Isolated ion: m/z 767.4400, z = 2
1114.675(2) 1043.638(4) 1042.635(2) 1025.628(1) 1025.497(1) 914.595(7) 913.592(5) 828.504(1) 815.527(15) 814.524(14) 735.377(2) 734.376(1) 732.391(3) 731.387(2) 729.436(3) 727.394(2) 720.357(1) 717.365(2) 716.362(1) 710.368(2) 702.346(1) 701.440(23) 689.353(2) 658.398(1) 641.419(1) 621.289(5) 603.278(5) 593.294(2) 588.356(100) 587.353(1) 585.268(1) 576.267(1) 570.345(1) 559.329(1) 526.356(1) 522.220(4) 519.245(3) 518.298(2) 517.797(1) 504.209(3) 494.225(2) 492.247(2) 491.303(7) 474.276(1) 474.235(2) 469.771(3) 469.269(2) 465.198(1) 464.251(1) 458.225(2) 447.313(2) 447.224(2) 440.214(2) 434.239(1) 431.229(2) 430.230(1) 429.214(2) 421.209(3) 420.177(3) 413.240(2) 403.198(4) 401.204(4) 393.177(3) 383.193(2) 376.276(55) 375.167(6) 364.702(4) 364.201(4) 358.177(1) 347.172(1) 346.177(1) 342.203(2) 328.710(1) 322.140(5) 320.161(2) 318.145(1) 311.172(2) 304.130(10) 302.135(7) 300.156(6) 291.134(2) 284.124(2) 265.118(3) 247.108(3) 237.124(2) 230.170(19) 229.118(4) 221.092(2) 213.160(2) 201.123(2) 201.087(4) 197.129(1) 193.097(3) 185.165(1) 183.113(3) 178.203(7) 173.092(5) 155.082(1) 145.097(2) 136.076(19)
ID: VGYTAEVLLPDK[+229.1629] - 99%
PTMs: a TMT 6/10/11-plex tag on K12
Molecular formula: C68[13C]4H117N14[15N]O21
Precursor mass error: +0.1 ppm
Matched intensity: 73%
Source protein: SEC14-like protein 4 (Sec14l4, Q8R0F9)
Protein's organism: Mus musculus
Peak labels:
  136.076 imm. Y
  145.097 TA-28 internal
  155.082 TA-18 internal
  173.092 TA internal
  185.165 VL-28 internal
  193.097 GY-28 internal
  201.087 AE internal
  201.123 EV-28 internal
  213.160 VL internal
  221.092 GY internal
  229.118 EV internal
  230.170 intact tag
  237.124 YT-28 internal
  247.108 YT-18 internal
  265.118 YT internal
  284.124 TAE-18 internal
  300.156 AEV internal
  302.135 TAE internal
  304.130 GYT-18 internal
  320.161 b3
  322.140 GYT internal
  342.203 EVL internal
  376.276 y1
  393.177 GYTA internal
  401.204 TAEV internal
  403.198 b4-18
  413.240 AEVL internal
  421.209 b4
  464.251 a5
  465.198 YTAE internal
  474.235 b5-18
  474.276 y2-17
  491.303 y2
  492.247 b5
  570.345 y3-18
  588.356 y3
  593.294 a6
  603.278 b6-18
  621.289 b6
  701.440 y4
  702.346 b7-18
  720.357 b7
  814.524 y5
  913.592 y6
  1042.635 y7

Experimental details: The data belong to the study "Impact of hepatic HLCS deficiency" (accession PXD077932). The sample material stems from Mus musculus. Experimental condition: run type: fraction series; material: liver; genotype: Hlcs floxed; time: 24 h fasted; tmt mix: eGFP-injected control and iCre-injected Hlcs liver knockout; fraction: 16. Peptides were produced with trypsin as the protease. Instrument and fragmentation method: Orbitrap Fusion Lumos, HCD.